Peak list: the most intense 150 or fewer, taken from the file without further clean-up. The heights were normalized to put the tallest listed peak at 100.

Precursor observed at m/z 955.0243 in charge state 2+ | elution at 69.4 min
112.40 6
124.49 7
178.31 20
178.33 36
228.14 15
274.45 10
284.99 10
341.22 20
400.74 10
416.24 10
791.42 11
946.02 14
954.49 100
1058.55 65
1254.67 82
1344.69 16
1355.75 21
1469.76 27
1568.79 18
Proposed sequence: QVLVNTPVPPEAFTTAPK
Confidence: 90%
Modifications: none
Formula: C88H141N21O26
Calculated monoisotopic mass: 1908.0357 Da
Share of listed intensity explained: 45%
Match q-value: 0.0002
Precursor neutral mass: 1908.034 Da
Residues the ladder does not order: Q1-V2, N5-T6, P7-V8, P9-K18
Peak identities: 1254.67 = y12 | 1058.55 = y10 | 1469.76 = y14 | 341.22 = b3 | 228.14 = b2 | 946.02 = parent-H2O++

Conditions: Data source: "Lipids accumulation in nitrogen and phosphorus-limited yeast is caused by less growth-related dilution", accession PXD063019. The study's record names Yarrowia lipolytica and Rhodotorula toruloides. Sample details: strain: IFO0880; material: cells; method: label-free data-dependent acquisition, Orbitrap Fusion Lumos. The enzyme used for digestion was trypsin. MS2 fragmentation method: HCD.